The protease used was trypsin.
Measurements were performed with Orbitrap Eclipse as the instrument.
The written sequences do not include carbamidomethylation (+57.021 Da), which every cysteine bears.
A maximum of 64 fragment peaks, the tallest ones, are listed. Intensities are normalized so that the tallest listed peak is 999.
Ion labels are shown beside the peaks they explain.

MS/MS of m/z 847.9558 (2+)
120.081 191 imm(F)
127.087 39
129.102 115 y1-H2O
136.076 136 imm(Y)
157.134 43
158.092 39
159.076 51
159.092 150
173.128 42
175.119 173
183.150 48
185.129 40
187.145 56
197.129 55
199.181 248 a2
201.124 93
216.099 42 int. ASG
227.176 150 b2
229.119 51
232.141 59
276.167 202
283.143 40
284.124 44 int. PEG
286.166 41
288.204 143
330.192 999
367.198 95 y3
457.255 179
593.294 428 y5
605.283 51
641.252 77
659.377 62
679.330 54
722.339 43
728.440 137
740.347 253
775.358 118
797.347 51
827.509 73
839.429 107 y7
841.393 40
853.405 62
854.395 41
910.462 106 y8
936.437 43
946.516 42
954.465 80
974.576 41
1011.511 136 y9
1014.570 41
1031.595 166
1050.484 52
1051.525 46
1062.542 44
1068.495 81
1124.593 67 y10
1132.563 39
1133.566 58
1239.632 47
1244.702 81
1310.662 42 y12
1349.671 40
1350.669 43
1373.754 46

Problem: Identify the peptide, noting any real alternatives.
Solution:
1) LLASGELTAVFPEGYK - 99%
Likely also present: TGESHEVLTNVEGGVGFVTLNRPK, charge 3, m/z 847.44; its peaks: 159.076 b2, 641.252 b6, 728.440 y6, 827.509 y7, 853.405 b8, 974.576 y8, 1031.595 y9, 1068.495 b10, 1373.754 y13